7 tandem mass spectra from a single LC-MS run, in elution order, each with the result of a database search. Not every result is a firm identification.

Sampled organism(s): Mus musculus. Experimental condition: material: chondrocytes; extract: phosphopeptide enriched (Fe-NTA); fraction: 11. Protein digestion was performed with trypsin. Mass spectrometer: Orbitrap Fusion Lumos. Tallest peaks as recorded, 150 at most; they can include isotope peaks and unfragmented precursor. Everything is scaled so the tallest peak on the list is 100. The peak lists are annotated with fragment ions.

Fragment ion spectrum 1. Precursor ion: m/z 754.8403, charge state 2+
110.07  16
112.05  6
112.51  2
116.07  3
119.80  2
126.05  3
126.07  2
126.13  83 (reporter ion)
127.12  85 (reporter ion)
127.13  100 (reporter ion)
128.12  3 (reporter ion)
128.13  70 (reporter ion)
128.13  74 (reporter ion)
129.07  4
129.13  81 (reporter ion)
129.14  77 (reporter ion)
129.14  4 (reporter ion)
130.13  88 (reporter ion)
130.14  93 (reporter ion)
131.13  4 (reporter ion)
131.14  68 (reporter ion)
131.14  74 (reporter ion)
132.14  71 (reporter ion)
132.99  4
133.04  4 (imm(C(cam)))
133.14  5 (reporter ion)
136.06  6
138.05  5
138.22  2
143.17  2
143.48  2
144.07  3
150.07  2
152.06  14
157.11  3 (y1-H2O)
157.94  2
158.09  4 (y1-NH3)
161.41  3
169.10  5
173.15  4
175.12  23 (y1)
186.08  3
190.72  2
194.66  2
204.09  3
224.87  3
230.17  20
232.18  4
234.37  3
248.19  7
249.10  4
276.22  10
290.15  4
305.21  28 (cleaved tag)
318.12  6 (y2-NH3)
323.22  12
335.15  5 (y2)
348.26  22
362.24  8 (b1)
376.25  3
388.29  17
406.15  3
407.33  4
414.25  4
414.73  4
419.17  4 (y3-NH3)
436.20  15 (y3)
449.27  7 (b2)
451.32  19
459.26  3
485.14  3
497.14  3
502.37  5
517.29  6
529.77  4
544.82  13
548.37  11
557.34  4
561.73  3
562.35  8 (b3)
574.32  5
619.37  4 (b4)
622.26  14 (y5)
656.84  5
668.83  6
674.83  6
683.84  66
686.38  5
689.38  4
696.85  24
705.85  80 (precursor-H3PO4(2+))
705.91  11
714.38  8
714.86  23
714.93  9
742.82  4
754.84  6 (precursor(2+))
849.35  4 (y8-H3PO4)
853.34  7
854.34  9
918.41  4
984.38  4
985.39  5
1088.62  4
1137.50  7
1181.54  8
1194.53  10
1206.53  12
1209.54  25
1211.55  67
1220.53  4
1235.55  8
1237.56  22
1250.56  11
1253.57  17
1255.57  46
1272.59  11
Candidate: [TMTpro]-GSLGTS[Phospho]GETC[Carbamidomethyl]R
Match confidence: moderate, 70%
Lower-ranked matches: [TMTpro]-GSLGT[Phospho]SGETC[Carbamidomethyl]R [very low, 30%]
The doubt is over which residue is modified.

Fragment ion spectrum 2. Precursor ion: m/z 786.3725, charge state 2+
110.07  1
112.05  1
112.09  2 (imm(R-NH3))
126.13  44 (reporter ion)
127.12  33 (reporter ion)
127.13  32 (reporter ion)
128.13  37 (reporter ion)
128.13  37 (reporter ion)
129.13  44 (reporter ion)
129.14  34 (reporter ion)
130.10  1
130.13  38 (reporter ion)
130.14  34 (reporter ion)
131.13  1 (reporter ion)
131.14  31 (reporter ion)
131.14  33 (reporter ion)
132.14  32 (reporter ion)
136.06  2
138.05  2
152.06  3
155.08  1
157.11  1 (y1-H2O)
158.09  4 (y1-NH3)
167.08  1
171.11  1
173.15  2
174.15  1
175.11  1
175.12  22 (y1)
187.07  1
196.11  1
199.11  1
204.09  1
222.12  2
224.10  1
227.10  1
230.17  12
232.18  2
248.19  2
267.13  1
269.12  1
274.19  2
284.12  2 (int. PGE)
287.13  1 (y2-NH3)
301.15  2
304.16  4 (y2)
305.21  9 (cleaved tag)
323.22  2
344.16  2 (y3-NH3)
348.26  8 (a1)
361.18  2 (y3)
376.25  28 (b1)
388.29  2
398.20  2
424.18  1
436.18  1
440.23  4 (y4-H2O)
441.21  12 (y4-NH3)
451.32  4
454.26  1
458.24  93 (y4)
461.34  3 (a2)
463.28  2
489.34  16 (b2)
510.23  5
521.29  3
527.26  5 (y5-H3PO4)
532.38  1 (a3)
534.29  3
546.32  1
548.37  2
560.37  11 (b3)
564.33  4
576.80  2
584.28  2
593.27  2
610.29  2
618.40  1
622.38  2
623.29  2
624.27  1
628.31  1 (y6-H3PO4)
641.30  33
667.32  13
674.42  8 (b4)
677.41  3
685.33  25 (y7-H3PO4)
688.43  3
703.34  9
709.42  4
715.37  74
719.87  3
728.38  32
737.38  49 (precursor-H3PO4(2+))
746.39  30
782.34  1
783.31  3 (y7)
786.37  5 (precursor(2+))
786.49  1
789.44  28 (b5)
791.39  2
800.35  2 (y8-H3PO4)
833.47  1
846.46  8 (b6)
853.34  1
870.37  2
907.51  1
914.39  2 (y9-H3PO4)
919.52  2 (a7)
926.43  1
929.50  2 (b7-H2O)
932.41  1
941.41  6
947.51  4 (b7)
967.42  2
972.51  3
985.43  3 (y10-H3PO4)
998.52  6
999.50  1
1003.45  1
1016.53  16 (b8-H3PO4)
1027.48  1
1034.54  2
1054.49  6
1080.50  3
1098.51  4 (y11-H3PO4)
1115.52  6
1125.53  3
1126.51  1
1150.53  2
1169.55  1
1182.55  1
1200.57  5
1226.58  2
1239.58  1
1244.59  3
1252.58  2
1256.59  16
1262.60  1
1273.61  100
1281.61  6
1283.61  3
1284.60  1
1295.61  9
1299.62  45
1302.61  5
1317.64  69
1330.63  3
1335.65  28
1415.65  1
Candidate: [TMTpro]-ALANDGTS[Phospho]PGER
Match confidence: very high, 99%
Lower-ranked matches: none

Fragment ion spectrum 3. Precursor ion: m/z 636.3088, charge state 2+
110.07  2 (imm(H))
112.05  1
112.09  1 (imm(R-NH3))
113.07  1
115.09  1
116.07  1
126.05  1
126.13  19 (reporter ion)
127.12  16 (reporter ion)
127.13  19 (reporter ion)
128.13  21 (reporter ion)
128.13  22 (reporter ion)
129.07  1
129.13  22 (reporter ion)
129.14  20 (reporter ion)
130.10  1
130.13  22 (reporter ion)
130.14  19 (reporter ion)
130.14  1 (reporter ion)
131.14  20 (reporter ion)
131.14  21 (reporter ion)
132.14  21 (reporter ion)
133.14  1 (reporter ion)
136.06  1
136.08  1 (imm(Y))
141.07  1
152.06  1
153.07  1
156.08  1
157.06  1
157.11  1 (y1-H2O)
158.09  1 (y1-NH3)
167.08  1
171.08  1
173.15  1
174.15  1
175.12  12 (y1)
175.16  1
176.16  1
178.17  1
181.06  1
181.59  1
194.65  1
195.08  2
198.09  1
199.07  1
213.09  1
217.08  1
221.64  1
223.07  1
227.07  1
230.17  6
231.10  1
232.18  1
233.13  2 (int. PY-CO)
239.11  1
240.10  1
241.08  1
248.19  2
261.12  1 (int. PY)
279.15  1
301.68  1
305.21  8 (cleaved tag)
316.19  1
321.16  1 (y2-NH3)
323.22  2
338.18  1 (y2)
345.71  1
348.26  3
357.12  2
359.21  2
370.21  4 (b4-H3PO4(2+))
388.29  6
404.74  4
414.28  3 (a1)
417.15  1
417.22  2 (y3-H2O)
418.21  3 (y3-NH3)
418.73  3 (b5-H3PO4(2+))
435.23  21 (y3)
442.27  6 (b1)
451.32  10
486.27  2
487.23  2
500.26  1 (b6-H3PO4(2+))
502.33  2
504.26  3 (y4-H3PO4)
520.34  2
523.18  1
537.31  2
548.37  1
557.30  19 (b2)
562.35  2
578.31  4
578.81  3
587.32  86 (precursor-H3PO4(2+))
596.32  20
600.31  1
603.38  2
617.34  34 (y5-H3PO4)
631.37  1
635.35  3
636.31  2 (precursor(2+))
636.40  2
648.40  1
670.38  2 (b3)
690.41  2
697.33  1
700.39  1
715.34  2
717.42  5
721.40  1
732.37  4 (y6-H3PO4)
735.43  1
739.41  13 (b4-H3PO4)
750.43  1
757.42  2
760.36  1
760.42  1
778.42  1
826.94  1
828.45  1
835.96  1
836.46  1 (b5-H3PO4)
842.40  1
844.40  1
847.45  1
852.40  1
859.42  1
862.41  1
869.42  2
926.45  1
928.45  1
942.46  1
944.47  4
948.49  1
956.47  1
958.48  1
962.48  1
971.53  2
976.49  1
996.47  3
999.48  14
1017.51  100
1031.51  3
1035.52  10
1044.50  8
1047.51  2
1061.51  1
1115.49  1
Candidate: [TMTpro]-HDLS[Phospho]PYR
Match confidence: very high, 99%
Lower-ranked matches: none

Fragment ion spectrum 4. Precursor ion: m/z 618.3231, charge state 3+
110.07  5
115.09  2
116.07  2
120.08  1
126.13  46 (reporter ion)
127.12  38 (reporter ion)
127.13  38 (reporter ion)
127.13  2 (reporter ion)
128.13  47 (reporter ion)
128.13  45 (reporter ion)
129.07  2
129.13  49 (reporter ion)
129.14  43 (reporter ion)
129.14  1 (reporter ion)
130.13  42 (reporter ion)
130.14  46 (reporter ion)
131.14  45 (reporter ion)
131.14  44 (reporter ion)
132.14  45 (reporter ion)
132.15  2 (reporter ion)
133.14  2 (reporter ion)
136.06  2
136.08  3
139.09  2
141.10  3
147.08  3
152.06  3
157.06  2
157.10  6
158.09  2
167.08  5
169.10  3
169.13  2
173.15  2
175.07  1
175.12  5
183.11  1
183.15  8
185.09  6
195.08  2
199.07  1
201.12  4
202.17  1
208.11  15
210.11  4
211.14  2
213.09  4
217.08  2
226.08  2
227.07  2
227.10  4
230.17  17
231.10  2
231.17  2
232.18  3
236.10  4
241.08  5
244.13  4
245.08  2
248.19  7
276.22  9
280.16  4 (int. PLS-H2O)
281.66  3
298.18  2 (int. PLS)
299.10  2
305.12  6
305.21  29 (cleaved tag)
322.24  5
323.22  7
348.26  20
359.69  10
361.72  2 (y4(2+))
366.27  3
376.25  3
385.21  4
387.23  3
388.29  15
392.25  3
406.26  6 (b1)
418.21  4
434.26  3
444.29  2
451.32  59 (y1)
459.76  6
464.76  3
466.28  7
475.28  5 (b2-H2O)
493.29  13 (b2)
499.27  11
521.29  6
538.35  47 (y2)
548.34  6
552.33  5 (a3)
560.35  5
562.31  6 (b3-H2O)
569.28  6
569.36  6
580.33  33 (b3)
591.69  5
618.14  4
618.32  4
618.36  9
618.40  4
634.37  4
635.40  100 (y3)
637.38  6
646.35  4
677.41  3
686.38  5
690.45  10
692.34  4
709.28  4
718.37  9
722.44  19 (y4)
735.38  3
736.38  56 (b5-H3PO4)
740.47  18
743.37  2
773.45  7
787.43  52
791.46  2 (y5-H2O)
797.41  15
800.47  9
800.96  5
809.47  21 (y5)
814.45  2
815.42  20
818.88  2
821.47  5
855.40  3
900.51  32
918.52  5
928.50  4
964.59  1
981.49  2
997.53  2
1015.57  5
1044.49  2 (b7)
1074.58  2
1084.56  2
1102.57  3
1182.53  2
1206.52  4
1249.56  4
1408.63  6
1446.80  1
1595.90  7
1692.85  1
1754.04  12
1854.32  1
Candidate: [TMTpro]-TSSSS[Phospho]PLSSPSK[TMTpro]
Match confidence: high, 85%
Lower-ranked matches: [TMTpro]-TSSS[Phospho]SPLSSPSK[TMTpro] [very low, 15%]
The doubt is over which residue is modified.

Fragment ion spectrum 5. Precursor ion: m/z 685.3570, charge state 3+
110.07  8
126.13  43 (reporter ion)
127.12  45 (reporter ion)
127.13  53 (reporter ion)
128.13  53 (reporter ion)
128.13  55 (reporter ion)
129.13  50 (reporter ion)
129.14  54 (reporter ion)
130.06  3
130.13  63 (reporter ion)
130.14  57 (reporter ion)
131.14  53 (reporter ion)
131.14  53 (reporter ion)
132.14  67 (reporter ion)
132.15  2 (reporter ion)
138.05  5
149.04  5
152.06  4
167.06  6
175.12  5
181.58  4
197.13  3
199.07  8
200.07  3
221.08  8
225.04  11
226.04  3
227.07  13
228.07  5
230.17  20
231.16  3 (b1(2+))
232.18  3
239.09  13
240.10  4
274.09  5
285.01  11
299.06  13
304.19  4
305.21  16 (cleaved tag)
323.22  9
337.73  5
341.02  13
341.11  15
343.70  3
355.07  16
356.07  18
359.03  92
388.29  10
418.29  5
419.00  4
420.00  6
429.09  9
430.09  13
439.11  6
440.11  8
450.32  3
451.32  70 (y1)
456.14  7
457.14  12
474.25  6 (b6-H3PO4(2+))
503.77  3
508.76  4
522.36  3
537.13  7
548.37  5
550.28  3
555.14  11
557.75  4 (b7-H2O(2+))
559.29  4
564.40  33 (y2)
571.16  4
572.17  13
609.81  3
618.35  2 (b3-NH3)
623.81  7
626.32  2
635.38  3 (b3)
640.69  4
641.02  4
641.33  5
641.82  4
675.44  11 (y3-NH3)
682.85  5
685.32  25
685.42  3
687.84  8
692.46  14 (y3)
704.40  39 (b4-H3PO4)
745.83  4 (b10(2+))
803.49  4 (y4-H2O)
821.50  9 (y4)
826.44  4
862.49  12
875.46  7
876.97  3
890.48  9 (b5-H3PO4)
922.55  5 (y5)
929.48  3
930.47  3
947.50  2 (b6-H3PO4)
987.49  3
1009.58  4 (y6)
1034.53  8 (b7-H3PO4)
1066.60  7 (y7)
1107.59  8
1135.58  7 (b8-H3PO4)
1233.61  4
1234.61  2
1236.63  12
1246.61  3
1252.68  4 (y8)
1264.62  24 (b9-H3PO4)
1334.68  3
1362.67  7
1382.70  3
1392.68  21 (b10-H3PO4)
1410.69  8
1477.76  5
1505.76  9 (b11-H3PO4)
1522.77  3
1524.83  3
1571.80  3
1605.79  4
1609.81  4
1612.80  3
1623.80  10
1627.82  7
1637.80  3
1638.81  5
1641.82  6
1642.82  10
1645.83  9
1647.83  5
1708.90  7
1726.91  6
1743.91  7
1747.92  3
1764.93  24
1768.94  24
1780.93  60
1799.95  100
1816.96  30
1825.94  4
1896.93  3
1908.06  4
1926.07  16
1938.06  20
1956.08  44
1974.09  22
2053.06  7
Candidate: [TMTpro]-RSSS[Phospho]WGSTEQLK[TMTpro]
Match confidence: low, 60%
Lower-ranked matches: [TMTpro]-RSS[Phospho]SWGSTEQLK[TMTpro] [very low, 30%]; [TMTpro]-RS[Phospho]SSWGSTEQLK[TMTpro] [very low, 10%]
The doubt is over which residue is modified.

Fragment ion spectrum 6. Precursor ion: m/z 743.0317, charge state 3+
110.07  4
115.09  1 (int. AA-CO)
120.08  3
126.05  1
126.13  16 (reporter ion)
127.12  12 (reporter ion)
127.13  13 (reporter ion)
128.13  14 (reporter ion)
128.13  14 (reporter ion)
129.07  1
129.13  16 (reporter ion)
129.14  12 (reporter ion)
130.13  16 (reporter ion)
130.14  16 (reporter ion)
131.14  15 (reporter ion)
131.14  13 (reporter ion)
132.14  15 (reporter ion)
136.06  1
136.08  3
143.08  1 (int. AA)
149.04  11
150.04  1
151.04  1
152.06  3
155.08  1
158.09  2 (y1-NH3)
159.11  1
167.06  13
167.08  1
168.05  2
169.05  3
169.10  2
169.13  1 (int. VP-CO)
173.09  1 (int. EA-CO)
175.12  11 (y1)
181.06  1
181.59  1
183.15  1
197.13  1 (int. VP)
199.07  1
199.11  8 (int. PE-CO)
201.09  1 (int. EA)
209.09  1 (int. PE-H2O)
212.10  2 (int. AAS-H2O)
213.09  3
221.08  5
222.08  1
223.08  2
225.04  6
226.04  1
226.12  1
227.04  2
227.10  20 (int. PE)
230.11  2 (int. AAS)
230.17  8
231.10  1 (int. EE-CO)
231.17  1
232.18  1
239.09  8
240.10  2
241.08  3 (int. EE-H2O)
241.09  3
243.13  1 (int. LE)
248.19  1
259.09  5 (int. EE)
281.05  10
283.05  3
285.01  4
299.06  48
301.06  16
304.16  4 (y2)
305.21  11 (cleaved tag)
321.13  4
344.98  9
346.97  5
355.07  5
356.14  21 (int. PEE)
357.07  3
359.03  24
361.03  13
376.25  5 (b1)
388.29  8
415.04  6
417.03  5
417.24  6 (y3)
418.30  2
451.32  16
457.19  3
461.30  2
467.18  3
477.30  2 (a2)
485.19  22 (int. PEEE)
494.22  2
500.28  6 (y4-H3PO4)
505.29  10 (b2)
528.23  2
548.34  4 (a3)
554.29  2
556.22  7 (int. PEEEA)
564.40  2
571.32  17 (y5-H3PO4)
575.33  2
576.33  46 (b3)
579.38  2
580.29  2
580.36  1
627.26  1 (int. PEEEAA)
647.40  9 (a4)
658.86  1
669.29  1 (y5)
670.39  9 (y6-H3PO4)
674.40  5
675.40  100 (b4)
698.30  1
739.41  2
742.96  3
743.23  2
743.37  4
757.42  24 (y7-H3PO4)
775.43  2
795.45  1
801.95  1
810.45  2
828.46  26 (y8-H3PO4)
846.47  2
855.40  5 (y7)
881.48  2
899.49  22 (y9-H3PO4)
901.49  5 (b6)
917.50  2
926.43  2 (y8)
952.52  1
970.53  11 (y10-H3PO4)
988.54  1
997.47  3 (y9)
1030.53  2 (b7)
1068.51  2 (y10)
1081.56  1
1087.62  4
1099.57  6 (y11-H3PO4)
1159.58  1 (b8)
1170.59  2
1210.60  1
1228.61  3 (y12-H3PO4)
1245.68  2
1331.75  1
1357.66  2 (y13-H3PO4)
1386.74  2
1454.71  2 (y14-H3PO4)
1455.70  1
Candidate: [TMTpro]-AEAVPEEEAAASVAT[Phospho]LER
Match confidence: very high, 99%
Lower-ranked matches: none

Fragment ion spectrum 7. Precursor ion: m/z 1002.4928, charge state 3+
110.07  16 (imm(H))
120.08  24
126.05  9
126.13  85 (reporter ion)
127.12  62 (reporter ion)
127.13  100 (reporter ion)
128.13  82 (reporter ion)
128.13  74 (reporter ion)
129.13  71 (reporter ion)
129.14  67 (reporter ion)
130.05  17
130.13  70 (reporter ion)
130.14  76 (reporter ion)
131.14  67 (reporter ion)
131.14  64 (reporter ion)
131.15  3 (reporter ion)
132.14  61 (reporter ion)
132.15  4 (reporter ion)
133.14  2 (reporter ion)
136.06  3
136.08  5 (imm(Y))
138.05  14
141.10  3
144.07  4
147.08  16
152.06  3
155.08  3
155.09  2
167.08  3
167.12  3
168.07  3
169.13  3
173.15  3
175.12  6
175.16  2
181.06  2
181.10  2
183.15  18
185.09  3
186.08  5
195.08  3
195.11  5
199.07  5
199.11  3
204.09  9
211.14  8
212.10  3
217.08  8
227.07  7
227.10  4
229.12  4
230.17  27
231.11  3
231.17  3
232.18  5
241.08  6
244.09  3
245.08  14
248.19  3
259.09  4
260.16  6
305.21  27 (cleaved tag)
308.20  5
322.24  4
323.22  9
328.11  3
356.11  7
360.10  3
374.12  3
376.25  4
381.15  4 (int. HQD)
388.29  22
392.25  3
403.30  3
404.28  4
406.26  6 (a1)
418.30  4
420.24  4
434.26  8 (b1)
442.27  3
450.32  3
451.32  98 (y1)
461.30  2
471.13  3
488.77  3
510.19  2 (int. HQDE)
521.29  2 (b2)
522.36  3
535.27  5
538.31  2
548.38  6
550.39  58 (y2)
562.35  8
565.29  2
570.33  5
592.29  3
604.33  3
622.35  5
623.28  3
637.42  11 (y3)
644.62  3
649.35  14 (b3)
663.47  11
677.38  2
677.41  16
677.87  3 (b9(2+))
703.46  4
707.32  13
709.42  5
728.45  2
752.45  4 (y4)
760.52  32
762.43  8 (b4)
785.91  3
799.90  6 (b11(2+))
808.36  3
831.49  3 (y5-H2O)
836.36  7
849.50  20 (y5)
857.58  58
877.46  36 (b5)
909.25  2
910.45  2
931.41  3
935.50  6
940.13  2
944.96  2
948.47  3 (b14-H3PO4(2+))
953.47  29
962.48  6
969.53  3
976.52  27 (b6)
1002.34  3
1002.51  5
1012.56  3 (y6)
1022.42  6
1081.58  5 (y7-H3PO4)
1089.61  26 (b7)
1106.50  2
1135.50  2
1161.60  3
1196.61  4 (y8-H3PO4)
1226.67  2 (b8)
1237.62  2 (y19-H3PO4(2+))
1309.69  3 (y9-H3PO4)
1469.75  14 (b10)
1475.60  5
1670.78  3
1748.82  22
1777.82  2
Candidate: [TMTpro]-ESQIDVLHQDELDS[Phospho]YPDSVK[TMTpro]
Match confidence: very high, 99%
Lower-ranked matches: none